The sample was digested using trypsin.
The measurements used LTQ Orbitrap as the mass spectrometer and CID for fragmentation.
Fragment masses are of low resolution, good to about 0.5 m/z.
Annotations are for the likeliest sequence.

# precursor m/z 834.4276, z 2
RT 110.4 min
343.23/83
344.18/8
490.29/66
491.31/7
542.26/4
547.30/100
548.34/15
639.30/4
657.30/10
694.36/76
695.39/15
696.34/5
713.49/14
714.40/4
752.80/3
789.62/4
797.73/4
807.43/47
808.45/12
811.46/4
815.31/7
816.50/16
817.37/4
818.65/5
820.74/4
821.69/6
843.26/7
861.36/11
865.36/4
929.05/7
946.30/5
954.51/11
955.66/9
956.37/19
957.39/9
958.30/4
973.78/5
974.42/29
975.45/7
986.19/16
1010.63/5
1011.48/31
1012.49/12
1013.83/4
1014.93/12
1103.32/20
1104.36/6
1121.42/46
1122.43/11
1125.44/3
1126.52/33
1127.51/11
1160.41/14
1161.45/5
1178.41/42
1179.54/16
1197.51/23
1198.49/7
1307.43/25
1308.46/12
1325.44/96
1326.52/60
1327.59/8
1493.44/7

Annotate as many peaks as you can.
343.23 y3 +PAR, 490.29 y4 +F, 547.30 y5 +G, 694.36 y6 +F, 807.43 y7 +L, 954.51 y8 +F, 1011.48 y9 +G, 1126.52 y10 +D, 1197.51 y11 +A, 713.49 y13++ +VE, 542.26 b5, 657.30 b6 +D, 861.36 b8 +GF, 974.42 b9 +L, 1121.42 b10 +F, 1178.41 b11 +G, 1325.44 b12 +F, 639.30 b6-H2O, 843.26 b8-H2O, 956.37 b9-H2O, 1103.32 b10-H2O, 1160.41 b11-H2O, 1307.43 b12-H2O, 491.31 y4 isotope, 548.34 y5 isotope, 695.39 y6 isotope, 808.45 y7 isotope, 957.39 b9-H2O isotope, 975.45 b9 isotope, 1012.49 y9 isotope, 1104.36 b10-H2O isotope, 1122.43 b10 isotope, 1127.51 y10 isotope, 1161.45 b11-H2O isotope, 1179.54 b11 isotope, 1198.49 y11 isotope, 1308.46 b12-H2O isotope

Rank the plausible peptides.
ELVEADGFLFGFPAR - very high

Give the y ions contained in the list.
y3, y4, y5, y6, y7, y8, y9, y10, y11 and y13.

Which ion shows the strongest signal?
The identity of the m/z 547.30 peak is y5: the last 5 residues (GFPAR), charge 1+.

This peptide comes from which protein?
NAD(P)H dehydrogenase (quinone) (KIW84_015571, A0A9D5BQN9, Pisum sativum), residues 67 to 81.